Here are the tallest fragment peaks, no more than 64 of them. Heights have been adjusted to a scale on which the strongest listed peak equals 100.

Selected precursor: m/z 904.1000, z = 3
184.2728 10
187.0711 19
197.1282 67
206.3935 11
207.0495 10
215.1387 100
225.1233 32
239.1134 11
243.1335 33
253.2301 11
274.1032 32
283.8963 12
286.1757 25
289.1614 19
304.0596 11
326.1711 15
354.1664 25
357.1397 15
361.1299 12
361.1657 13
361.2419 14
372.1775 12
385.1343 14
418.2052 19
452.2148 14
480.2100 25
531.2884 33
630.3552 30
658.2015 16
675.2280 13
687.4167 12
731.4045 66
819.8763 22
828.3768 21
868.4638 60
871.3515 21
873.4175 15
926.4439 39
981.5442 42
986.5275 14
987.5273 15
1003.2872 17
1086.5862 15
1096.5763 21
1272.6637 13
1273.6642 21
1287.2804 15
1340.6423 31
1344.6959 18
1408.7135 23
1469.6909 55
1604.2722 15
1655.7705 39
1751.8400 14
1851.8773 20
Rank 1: EIESGELTPVWEDEDIHTVIENR, probability 0.99
Molecular formula: C117H180N30O44
Calculated monoisotopic mass: 2709.2770 Da
Error: +0.4 ppm
Matched intensity: 64%
Cleavages seen: 14 of 22
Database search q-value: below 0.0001
Species: Chlorobaculum tepidum
Measured neutral mass: 2709.278 Da
Stretches of unproven order: E1-I2, S4-T8, P9-V10, D13-E14, N22-R23
Fragment annotation:
187.0711 → int(GE)
197.1282 → int(PV)
215.1387 → a2
225.1233 → b2-H2O
239.1134 → int(HT)
243.1335 → b2
274.1032 → int(ESG)
289.1614 → y2
354.1664 → b3-H2O
372.1775 → b3
418.2052 → y3
531.2884 → y4
630.3552 → y5
731.4045 → y6
819.8763 → y13-NH3++
828.3768 → y13++
868.4638 → y7
926.4439 → y15++
981.5442 → y8
1096.5763 → y9
1340.6423 → y11
1469.6909 → y12
1655.7705 → y13
1851.8773 → y15

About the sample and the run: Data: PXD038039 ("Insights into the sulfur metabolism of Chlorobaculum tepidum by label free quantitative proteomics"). The sample was sourced from Chlorobaculum tepidum TLS. Proteolytic enzyme: trypsin. Peptides were fragmented with HCD.